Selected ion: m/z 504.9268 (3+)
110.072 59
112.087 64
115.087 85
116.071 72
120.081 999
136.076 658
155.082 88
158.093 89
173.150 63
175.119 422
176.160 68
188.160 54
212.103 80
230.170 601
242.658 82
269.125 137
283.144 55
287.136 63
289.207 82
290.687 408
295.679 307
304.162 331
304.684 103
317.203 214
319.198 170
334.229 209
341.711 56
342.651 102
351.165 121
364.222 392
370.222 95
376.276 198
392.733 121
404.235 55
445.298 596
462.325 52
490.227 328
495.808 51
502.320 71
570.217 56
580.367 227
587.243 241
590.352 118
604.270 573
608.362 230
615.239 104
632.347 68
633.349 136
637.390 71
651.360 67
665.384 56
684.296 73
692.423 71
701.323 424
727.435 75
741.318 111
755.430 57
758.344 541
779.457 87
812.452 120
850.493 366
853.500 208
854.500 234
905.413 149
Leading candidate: SK[TMT6plex]YFGPNGEER (99%)
Calculated monoisotopic mass: 1511.7571 Da
Precursor mass error: +0.9 ppm
Explained intensity: 65%
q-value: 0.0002
Neutral mass: 1511.759 Da
Order not fixed by the main ion series: S1-K2, G8-E9
Peak annotations: R-NH3 immonium (112.087), F immonium (120.081), Y immonium (136.076), internal GP (155.082), y1-NH3 (158.093), y1 (175.119), internal PN (212.103), intact tag (230.170), internal GPN (269.125), y2-NH3 (287.136), b3-H2O(2+) (295.679), y2 (304.162), b3(2+) (304.684), y6-NH3(2+) (342.651), y6(2+) (351.165), b2 (445.298), y4 (490.227), a3 (580.367), y5-NH3 (587.243), b3-H2O (590.352), y5 (604.270), b3 (608.362), y6-NH3 (684.296), y6 (701.323), a4 (727.435), y7-NH3 (741.318), b4 (755.430), y7 (758.344), b5 (812.452), y8 (905.413)

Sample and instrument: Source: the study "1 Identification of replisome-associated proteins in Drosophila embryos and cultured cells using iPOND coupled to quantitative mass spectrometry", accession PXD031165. Organism of origin: Drosophila melanogaster. Sample conditions: extract: iPOND streptavidin pull-down of EdU-labelled nascent chromatin; multiplexed conditions: EdU pulse and thymidine chase replicates. The peptides result from digestion with trypsin. Fragmentation was carried out by HCD.